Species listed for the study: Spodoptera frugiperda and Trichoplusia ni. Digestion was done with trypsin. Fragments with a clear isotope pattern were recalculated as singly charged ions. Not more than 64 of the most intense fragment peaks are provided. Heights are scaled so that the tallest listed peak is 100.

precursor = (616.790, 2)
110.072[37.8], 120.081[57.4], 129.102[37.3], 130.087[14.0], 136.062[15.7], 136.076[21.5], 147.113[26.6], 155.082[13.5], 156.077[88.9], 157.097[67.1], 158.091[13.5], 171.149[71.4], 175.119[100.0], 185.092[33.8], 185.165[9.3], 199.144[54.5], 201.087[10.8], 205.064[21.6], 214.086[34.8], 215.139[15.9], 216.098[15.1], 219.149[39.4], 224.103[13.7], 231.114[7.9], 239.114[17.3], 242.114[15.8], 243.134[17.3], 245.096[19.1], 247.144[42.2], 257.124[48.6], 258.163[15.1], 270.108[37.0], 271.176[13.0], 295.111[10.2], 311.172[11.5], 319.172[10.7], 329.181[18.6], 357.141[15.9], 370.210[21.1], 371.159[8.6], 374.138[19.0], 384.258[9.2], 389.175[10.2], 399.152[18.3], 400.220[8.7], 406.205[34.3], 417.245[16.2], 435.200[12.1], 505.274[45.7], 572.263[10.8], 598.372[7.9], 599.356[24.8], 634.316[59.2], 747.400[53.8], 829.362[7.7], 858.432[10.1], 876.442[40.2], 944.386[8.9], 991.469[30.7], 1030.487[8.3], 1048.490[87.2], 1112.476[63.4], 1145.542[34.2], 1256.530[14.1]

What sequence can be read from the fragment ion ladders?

With m/z 616.790 and charge 2+, the precursor has a neutral mass of 1231.565 Da.

Beginning at water plus a proton (19.018), read the y ions from the C-terminus:
y1 175.119: +156.101 = R
y3 319.172: +144.053 = a gap that fits G + S (order open)
y4 406.205: +87.033 = S
y5 505.274: +99.069 = V
y6 634.316: +129.042 = E
y7 747.400: +113.084 = L/I
y8 876.442: +129.042 = E
y9 991.469: +115.027 = D
y10 1048.490: +57.021 = G
y11 1145.542: +97.052 = P
Remainder from the last y ion to MH+: 87.03 = S

b series read N-terminus first; origin at a proton (1.007):
b2 185.092: +184.085 = a gap that fits P + S (order open)
b3 242.114: +57.022 = G
b4 357.141: +115.027 = D

Result: SPGDELEVS[144.053 Da]R, incomplete where a mass is shown. Each L may be isoleucine.

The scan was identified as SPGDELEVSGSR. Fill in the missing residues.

GS weighs 144.053, for the gap of 144.053.
Peptide mass: 1231.568 Da (calculated).

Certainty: 0.99
Peak identities: 157.097 = a2 | 158.091 = y1-NH3 | 175.119 = y1 | 185.092 = b2 | 224.103 = b3-H2O | 242.114 = b3 | 270.108 = int(PGD) | 319.172 = y3 | 357.141 = b4 | 389.175 = y4-NH3 | 399.152 = int(PGDE) | 406.205 = y4 | 505.274 = y5 | 634.316 = y6 | 747.400 = y7 | 858.432 = y8-H2O | 876.442 = y8 | 991.469 = y9 | 1030.487 = y10-H2O | 1048.490 = y10 | 1145.542 = y11